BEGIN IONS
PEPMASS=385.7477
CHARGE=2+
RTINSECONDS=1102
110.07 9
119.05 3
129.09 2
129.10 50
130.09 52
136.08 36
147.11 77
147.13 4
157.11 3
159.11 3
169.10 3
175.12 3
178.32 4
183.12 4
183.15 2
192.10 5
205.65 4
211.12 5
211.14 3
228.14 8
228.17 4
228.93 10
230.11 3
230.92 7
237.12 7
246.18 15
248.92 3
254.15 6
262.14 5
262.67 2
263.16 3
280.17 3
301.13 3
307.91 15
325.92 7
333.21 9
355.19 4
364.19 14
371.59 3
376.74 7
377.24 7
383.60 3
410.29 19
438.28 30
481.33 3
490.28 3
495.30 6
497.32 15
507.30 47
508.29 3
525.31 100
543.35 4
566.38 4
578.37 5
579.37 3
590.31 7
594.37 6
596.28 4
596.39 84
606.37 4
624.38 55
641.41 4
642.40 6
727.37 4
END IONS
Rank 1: RAPISVK
Chance of being right: 80%
Observed mass: 769.481 Da
Peak labels: 129.10 y1-H2O; 130.09 y1-NH3; 147.11 y1; 169.10 internal AP; 183.15 internal PI-CO; 211.12 b2-NH3; 211.14 internal PI; 228.14 b2; 246.18 y2; 254.15 b5-H2O²⁺; 263.16 b5²⁺; 333.21 y3; 376.74 parent-H2O²⁺; 377.24 parent-NH3²⁺; 410.29 a4; 438.28 b4; 497.32 a5; 507.30 b5-H2O; 508.29 b5-NH3; 525.31 b5; 543.35 y5; 596.39 a6; 606.37 b6-H2O; 624.38 b6

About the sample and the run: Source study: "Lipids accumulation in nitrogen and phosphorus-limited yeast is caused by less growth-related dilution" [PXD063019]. Species listed for the study: Yarrowia lipolytica and Rhodotorula toruloides. Sample details: strain: IFO0880; material: cells; method: label-free data-dependent acquisition, Orbitrap Fusion Lumos. The digesting enzyme was trypsin. The fragments were produced by HCD.